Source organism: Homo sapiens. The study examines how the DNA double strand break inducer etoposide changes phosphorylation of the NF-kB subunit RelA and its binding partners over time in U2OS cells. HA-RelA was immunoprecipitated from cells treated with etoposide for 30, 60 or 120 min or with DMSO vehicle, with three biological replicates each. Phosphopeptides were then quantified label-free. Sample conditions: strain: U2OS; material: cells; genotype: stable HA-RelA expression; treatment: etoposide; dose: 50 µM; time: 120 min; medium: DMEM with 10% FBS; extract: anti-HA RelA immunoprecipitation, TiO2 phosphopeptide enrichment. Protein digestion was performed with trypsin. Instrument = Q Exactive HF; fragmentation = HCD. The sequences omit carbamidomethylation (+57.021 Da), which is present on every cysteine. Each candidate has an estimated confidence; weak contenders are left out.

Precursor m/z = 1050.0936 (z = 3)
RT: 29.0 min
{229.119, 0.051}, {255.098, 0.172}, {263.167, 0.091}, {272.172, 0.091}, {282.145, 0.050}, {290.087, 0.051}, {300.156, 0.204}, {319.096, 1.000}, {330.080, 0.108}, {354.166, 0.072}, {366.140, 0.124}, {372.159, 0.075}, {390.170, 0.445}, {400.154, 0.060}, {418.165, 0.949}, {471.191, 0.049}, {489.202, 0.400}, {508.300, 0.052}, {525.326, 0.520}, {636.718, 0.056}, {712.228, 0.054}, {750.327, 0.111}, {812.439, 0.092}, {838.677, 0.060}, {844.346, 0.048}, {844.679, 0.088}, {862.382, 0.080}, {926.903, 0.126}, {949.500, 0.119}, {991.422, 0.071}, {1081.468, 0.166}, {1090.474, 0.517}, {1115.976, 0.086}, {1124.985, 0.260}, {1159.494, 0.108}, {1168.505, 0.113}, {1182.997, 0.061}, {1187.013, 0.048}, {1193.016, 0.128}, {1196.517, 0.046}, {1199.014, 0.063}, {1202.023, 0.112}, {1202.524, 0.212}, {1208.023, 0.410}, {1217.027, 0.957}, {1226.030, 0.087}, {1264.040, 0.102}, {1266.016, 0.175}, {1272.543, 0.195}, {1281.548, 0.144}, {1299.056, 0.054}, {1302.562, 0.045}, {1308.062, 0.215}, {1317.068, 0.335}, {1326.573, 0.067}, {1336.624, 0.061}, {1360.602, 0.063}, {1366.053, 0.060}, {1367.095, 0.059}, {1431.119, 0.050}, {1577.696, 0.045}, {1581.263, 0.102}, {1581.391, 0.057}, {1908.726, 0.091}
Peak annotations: {"272.172": "y2", "525.326": "y4", "263.167": "y4^2+", "812.439": "y7", "949.500": "y8", "1336.624": "y11", "862.382": "y14^2+", "926.903": "y15^2+", "991.422": "y16^2+", "1090.474": "y18^2+", "1266.016": "y21^2+", "1366.053": "y23^2+", "319.096": "b2", "418.165": "b3", "489.202": "b4", "508.300": "y4-17", "1577.696": "y13-17", "1081.468": "y18-18^2+", "1124.985": "y19-98^2+", "1168.505": "y20-98^2+", "1217.027": "y21-98^2+", "1281.548": "y22-98^2+", "1317.068": "y23-98^2+", "1431.119": "y25-98^2+", "255.098": "b2-64", "354.166": "b3-64", "400.154": "b3-18", "471.191": "b4-18", "390.170": "a3", "229.119": "internal-EV", "282.145": "internal-EVA-18", "300.156": "internal-EVA"}
Potential peptides:
#1 [Acetyl]-M[Oxidation]EVAEPSS[Phospho]PTEEEEEEEEHSAEPRPR [high]
Formula: C124H191N34O58PS | Calculated monoisotopic mass: 3147.2500 Da | Precursor error: +2.9 ppm | Backbone bonds with an ion: 13 of 25 | Source protein: BRISC and BRCA1-A complex member 1 (BABAM1, Q9NWV8) | Position in protein: 1-26 | Species: Homo sapiens | Neutral mass: 3147.259 Da | Stretches of unproven order: M1-E2, P6-S8, P9-T10, S20-E22, P23-R24, P25-R26